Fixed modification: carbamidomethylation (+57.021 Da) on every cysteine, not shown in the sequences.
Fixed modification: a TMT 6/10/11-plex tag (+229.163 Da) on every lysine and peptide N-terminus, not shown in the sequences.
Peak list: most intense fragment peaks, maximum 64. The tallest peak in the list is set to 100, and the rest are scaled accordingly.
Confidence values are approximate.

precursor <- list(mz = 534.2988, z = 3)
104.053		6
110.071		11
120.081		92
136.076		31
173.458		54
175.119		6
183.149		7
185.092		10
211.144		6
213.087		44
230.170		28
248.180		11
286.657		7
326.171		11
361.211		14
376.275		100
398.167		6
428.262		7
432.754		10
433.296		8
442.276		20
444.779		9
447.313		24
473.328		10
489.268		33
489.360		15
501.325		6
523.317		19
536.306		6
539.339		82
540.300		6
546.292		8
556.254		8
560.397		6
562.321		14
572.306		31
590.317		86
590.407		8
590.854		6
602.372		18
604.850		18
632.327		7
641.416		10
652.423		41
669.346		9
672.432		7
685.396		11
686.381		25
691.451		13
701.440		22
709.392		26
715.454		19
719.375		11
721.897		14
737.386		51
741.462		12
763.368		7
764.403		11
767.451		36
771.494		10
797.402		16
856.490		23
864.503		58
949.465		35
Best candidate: MQTFPDLYK
ID confidence: near certain
Modified residues: only the fixed ones
Monoisotopic mass: 1599.8736 Da
Precursor error: +0.6 ppm
Explained intensity: 62%
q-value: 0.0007
Source protein: Mitochondrial ornithine transporter 2 (SLC25A2, Q9BXI2)
Taxon: Homo sapiens
Neutral mass: 1599.875 Da
Fragment ions: {"104.053": "imm(M)", "120.081": "imm(F)", "136.076": "imm(Y)", "185.092": "int(PD-CO)", "213.087": "int(PD)", "230.170": "whole tag", "326.171": "int(PDL)", "361.211": "b1", "376.275": "y1", "432.754": "y5^2", "489.268": "b2", "539.339": "y2", "562.321": "a3", "572.306": "b3-H2O", "590.317": "b3", "652.423": "y3", "709.392": "a4", "719.375": "b4-H2O", "737.386": "b4", "767.451": "y4", "864.503": "y5", "949.465": "b6"}

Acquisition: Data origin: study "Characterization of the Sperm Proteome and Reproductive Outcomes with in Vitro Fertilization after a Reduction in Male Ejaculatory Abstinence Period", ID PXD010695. Material from Homo sapiens was analysed. Experimental condition: material: sperm from semen; clinical group: normal. Proteolytic enzyme: trypsin. The instrument was Orbitrap Fusion, and the fragmentation method was HCD.